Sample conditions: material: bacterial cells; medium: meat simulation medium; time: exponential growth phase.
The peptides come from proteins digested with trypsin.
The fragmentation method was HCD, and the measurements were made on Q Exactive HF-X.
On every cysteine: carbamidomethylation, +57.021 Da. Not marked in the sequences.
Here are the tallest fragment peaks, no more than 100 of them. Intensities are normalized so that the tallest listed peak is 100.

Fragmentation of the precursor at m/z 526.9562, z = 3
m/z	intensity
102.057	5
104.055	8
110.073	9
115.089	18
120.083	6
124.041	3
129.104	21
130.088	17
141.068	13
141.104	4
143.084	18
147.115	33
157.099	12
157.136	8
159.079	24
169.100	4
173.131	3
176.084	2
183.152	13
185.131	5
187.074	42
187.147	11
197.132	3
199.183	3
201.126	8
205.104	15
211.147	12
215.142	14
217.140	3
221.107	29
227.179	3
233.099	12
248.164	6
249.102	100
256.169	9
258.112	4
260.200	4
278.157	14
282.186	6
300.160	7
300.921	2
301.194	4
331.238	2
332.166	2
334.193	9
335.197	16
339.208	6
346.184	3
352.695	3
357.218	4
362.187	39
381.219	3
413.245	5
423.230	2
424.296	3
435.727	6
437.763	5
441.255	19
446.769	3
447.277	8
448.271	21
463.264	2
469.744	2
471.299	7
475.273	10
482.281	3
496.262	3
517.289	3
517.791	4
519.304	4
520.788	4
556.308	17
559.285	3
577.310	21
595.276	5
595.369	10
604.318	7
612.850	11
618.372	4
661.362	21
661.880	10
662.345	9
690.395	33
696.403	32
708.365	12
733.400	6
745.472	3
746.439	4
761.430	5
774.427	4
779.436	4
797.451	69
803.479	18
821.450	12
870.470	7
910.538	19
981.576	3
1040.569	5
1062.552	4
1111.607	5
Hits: {"GEAPLAGIHDVGMALK": "99%"}
PTMs: none; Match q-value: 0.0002; Protein: Endonuclease MutS2 (mutSB, A0A1D2L830); Protein's organism: Brochothrix thermosphacta
Annotation: 102.057 = immonium E, 104.055 = immonium M, 110.073 = immonium H, 129.104 = y1-H2O, 130.088 = y1-NH3, 147.115 = y1, 159.079 = a2, 187.074 = b2, 258.112 = b3, 260.200 = y2, 282.186 = APL internal, 331.238 = y3, 339.208 = PLAG internal, 441.255 = y13³⁺, 519.304 = y5, 520.788 = y10²⁺, 556.308 = y11²⁺, 612.850 = y12²⁺, 618.372 = y6, 733.400 = y7, 870.470 = y8, 1040.569 = y10, 1111.607 = y11
Another precursor seems to contribute: TMIIGDFEK [z=2] - 233.099 = b2, 346.184 = b3, 423.230 = y3, 595.276 = y5, 708.365 = y6, 821.450 = y7